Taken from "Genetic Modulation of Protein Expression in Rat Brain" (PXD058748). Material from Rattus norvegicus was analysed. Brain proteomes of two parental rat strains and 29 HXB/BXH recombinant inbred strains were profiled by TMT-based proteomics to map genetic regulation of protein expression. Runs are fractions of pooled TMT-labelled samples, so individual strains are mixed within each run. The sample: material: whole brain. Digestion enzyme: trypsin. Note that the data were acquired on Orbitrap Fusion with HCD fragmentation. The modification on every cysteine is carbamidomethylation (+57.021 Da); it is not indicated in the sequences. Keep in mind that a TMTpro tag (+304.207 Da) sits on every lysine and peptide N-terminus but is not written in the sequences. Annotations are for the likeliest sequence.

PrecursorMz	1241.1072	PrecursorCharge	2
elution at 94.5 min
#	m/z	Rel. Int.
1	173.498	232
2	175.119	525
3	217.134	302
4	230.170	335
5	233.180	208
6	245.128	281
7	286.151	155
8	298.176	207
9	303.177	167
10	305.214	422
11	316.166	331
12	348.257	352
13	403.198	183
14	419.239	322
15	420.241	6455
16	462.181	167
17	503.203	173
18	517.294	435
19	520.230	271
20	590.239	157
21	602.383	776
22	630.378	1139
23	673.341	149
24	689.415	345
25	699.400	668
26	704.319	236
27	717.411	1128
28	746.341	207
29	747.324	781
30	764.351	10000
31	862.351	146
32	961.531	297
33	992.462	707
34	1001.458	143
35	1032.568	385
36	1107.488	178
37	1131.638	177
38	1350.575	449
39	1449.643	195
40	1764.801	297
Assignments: [(175.119, "y1+"), (303.177, "y2+"), (520.230, "y4+"), (764.351, "y6+"), (992.462, "y8+"), (1107.488, "y9+"), (1350.575, "y12+"), (1449.643, "y13+"), (1764.801, "y16+"), (420.241, "b1+"), (517.294, "b2+"), (630.378, "b3+"), (717.411, "b4+"), (961.531, "b6+"), (1032.568, "b7+"), (1131.638, "b8+"), (286.151, "y2-NH3+"), (503.203, "y4-NH3+"), (747.324, "y6-NH3+"), (862.351, "y7-NH3+"), (699.400, "b4-H2O+"), (602.383, "a3+"), (689.415, "a4+"), (217.134, "internal-PF-CO"), (245.128, "internal-PF"), (298.176, "internal-PLS"), (316.166, "internal-PFA"), (403.198, "internal-SPFA"), (462.181, "internal-PFGC"), (590.239, "internal-PFGCQ"), (305.214, "intact tag")]
Matches:
  DPLSPFAVGGEDLDPFGCQR, 99%
Mods: only the fixed ones
Chemical formula: C103[13C]7H166N26[15N]2O35S
Theoretical neutral mass: 2480.1967 Da
Precursor mass error: +1.3 ppm
Intensity explained: 93%
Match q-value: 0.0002
Source protein: Proteasome inhibitor PI31 subunit (Psmf1, Q5XIU5)
Protein positions: 186-205
Neutral mass: 2480.200 Da
Order not fixed by the main ion series: P5-F6, G9-E11, L13-D14, P15-F16, G17-C18